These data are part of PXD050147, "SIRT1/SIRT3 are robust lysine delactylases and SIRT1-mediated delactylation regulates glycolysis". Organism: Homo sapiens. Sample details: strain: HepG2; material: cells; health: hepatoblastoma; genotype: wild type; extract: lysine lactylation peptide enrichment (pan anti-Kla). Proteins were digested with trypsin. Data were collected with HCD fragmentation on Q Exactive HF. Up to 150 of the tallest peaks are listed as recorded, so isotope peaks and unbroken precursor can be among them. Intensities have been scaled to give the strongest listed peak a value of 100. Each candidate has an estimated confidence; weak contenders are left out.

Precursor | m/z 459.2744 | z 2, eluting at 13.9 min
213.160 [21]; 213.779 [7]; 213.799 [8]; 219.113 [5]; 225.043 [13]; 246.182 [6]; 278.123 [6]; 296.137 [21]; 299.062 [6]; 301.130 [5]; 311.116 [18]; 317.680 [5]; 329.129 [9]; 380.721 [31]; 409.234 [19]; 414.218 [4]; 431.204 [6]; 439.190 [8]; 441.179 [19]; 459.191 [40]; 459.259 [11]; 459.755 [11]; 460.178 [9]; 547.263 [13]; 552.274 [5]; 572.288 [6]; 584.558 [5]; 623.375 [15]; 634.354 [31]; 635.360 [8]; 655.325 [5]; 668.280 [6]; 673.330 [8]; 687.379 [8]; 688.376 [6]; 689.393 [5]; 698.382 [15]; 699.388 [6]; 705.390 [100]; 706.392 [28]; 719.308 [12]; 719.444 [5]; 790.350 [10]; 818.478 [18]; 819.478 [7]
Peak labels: 634.35: y(5), 317.68: y(5)(2+), 705.39: y(6), 818.48: y(7), 213.16: b(2), 687.38: y(6)-H2O, 635.36: y(5) M+1, 688.38: y(6)-H2O M+1, 706.39: y(6) M+1, 819.48: y(7) M+1
Top candidate: VLASK(+72.02)TAR (possible)